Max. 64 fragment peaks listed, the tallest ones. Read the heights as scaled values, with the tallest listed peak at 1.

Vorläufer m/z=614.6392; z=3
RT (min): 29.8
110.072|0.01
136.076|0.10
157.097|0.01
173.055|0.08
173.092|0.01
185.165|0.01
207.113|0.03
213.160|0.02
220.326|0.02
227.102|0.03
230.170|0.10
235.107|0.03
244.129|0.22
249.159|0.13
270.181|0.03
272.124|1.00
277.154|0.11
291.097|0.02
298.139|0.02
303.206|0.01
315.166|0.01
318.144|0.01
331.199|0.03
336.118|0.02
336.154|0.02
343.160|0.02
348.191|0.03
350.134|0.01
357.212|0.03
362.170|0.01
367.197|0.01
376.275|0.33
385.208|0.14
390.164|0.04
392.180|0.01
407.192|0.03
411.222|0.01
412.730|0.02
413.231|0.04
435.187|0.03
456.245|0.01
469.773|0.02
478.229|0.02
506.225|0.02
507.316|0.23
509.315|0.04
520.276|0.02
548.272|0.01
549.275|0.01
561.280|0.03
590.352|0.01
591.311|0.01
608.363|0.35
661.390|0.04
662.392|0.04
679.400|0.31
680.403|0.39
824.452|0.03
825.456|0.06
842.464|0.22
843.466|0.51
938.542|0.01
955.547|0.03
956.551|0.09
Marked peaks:
561.280  y5
110.072  H immonium
230.170  intact tag
Ranked matches:
1) [+229.1629]-TVWHGPMQDPMTGR, probability 60%

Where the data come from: Sample: Oceanidesulfovibrio marinus. Recorded for this sample: run type: fraction series; strain: CS1; material: cells. Proteolysis: trypsin. Instrument: Q Exactive Plus (fragmentation by HCD).